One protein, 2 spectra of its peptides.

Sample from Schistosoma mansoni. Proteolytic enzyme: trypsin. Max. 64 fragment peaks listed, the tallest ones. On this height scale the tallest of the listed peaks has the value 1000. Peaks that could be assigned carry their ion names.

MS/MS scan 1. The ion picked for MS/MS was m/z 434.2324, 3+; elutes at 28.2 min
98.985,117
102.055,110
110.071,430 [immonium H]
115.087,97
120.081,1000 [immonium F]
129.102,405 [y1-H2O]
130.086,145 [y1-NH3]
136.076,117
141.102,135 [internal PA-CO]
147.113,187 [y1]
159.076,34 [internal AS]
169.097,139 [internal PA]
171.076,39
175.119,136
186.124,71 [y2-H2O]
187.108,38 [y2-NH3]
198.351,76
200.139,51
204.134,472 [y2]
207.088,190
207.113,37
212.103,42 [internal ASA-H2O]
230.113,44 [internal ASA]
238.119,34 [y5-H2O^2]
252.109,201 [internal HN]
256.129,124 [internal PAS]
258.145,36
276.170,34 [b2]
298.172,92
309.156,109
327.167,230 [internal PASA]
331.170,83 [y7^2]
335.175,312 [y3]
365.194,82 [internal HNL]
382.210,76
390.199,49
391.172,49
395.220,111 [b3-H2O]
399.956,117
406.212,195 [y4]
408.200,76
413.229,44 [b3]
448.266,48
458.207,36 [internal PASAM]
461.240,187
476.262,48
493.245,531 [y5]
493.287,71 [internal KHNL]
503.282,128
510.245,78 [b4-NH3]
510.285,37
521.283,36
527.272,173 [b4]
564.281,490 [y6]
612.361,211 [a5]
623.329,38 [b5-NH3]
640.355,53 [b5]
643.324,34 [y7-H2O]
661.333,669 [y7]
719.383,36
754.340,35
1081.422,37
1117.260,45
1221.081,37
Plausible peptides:
- FKHNLPASAMGK: 99%

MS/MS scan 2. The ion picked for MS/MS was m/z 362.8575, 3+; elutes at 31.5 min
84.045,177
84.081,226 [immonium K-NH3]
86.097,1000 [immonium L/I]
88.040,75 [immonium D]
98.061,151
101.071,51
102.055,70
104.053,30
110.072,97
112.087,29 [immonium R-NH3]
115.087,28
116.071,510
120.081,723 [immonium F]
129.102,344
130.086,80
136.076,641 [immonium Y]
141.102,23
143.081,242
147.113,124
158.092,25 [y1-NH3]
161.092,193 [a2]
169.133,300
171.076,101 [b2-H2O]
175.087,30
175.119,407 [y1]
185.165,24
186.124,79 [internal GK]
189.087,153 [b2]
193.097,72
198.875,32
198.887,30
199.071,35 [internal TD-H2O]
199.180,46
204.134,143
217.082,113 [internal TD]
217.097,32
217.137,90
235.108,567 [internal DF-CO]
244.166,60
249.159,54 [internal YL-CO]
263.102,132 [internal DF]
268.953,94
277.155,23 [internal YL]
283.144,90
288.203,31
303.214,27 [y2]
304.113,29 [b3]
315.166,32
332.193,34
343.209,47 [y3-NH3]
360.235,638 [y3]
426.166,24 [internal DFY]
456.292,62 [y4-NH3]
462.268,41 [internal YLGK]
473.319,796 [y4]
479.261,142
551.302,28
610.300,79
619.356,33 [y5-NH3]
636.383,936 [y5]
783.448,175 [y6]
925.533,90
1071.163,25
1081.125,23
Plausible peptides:
- STDFYLGKR: 99%

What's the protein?
Large ribosomal subunit protein eL33 (G4LY60).

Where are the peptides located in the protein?
STDFYLGKR (55-63), FKHNLPASAMGK (106-117).

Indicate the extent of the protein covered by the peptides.
21/128 residues (16%).